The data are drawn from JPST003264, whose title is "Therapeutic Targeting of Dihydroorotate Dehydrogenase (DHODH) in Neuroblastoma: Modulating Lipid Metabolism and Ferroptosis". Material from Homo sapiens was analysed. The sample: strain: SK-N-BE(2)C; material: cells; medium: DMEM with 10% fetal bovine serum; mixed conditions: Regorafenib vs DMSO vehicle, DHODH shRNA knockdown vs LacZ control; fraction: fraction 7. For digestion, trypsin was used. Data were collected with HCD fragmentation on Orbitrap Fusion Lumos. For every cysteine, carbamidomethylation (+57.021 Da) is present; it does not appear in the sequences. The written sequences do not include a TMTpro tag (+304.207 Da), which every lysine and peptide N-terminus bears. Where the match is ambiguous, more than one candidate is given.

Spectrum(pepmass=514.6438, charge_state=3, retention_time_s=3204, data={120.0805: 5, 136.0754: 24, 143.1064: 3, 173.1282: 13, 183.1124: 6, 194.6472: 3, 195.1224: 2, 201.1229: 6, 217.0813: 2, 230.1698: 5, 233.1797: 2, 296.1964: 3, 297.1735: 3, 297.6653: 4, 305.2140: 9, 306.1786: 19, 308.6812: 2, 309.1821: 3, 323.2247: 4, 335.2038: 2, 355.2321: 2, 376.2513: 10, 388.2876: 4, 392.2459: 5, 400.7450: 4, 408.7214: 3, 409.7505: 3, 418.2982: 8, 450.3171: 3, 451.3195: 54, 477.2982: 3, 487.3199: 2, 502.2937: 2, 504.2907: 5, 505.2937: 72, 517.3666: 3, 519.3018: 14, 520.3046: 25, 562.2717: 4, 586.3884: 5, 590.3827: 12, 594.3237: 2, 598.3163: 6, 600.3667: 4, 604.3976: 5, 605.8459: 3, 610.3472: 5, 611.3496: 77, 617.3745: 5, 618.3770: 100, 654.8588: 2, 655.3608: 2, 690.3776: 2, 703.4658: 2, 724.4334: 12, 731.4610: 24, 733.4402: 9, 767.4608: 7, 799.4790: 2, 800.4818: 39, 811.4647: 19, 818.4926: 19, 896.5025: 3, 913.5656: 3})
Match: AEIISLCK (secure)
Monoisotopic mass: 1540.9144 Da
Mass error: -3.1 ppm
Bond coverage: 7 of 7
Protein match: Serrate RNA effector molecule homolog (SRRT, Q9BXP5)
Protein positions: 435-442
Species: Homo sapiens
Neutral mass: 1540.910 Da
Residues the ladder does not order: none
Fragment assignments: IS-CO internal 173.13, IS-H2O internal 183.11, IS internal 201.12, y2-NH3(2+) 297.67, intact tag 305.21, y2(2+) 306.18, b1 376.25, y1 451.32, a2 477.30, b2 505.29, a3 590.38, y2-NH3 594.32, b3-H2O 600.37, y2 611.35, b3 618.38, a4 703.47, y3 724.43, b4 731.46, b5-H2O 800.48, y4 811.46, b5 818.49, b6-H2O 913.57